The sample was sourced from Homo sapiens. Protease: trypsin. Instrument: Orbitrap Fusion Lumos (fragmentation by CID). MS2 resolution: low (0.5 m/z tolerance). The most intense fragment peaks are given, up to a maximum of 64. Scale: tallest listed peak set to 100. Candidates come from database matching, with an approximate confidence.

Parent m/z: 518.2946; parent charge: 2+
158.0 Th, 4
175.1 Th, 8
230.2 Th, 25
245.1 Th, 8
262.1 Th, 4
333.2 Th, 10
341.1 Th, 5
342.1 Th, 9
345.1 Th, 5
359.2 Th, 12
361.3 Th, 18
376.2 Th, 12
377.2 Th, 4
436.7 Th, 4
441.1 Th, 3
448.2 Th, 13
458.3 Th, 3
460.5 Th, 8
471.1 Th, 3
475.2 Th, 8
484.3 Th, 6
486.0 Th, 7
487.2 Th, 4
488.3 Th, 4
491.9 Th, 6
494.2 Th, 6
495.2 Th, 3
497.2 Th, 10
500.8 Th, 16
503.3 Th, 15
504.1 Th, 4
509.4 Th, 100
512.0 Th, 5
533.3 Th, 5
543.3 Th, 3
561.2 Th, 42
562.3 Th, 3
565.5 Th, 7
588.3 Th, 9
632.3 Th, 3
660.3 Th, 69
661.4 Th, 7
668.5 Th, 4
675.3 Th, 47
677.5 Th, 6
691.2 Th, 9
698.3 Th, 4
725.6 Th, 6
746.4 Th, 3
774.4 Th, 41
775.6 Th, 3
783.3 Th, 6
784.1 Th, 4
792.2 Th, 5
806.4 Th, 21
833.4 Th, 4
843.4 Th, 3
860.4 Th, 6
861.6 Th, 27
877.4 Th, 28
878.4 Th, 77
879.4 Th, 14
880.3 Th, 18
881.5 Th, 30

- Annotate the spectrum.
  175.1 is y1+; 262.1 is y2+; 376.2 is y3+; 475.2 is y4+; 588.3 is y5+; 675.3 is y6+; 361.3 is b1+; 448.2 is b2+; 561.2 is b3+; 660.3 is b4+; 774.4 is b5+; 158.0 is y1-NH3+; 245.1 is y2-NH3+; 359.2 is y3-NH3+; 543.3 is b3-H2O+; 843.4 is b6-H2O+; 333.2 is a1+; 533.3 is a3+; 632.3 is a4+; 746.4 is a5+; 509.4 is parent-H2O++; 377.2 is y3+ M+1; 562.3 is b3+ M+1; 661.4 is b4+ M+1; 775.6 is b5+ M+1

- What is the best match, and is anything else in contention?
  (+229.16)-MSLVNSR (firm, 99%)